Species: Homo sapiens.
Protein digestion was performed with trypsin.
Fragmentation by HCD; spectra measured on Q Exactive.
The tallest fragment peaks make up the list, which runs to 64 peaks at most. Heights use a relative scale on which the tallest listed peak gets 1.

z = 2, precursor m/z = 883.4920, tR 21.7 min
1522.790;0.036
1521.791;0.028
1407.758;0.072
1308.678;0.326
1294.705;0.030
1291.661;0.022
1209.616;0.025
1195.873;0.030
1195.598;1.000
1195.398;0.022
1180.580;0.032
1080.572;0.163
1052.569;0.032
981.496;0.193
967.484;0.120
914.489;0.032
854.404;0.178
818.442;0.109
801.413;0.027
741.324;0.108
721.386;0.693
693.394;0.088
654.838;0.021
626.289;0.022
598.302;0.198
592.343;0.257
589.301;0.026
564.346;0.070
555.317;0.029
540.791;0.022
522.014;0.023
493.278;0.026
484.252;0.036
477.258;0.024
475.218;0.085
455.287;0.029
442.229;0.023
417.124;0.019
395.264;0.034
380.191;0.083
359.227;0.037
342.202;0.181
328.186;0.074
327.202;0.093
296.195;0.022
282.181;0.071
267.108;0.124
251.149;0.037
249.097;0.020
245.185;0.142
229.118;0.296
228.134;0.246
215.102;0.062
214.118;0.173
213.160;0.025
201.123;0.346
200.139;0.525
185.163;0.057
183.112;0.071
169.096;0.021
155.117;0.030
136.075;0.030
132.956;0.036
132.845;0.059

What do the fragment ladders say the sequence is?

Taking the precursor at m/z 883.4920 with its charge of 2+, we get a neutral mass of 1764.969 Da.

b ladder as read from the N-terminus, with a proton (1.007) as the base:
b2 229.118: +228.111 = a gap (could be D + L/I, or E + V, or M + P, in either order)
b3 342.202: +113.084 = L/I
b4 455.287: +113.085 = L/I
b5 592.343: +137.056 = H
b6 721.386: +129.043 = E
b7 818.442: +97.056 = P
b8 981.496: +163.054 = Y
b9 1080.572: +99.076 = V
b10 1195.598: +115.026 = D
b11 1308.678: +113.080 = L/I
b12 1407.758: +99.080 = V
b13 1521.791: +114.033 = N
MH+ minus water minus the last b ion: 226.18 = tentatively L/I + L/I

Partial sequence: (228.111 Da)LLHEPYVDLVN(226.18 Da). L stands for leucine or isoleucine, which have the same mass.

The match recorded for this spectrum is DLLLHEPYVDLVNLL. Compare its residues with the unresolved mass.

- DL: calculated 228.111, observed 228.111
- LL: calculated 226.168, observed 226.18
Calculated mass 1764.966 Da; observed 1764.969 Da.

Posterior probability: 0.99
Fragment annotation:
- 1195.60: b(10)
- 721.39: b(6)
- 200.14: internal NL-CO
- 201.12: a(2)
- 1308.68: b(11)
- 229.12: b(2)
- 592.34: b(5)
- 228.13: internal NL
- 598.30: b(10)^2
- 981.50: b(8)
- 342.20: b(3)
- 214.12: internal VN
- 1080.57: b(9)
- 245.19: y(2)
- 267.11: internal HE
- 818.44: b(7)
- 327.20: internal LVN
- 693.39: a(6)
- 475.22: internal PYVD
- 380.19: internal LHE
- 328.19: internal VDL
- 1407.76: b(12)
- 564.35: a(5)
- 215.10: internal VD
- 185.16: internal LV-CO
- 251.15: internal LH
- 359.23: y(3)
- 1522.79: b(13)+i
- 1052.57: a(9)
- 136.08: immonium Y
- 455.29: b(4)
- 1521.79: b(13)
- 589.30: b(10)-H2O^2
- 493.28: internal LLHE
- 213.16: internal LV
- 442.23: internal DLVN
- 540.79: b(9)^2
- 654.84: b(11)^2
- 249.10: internal HE-H2O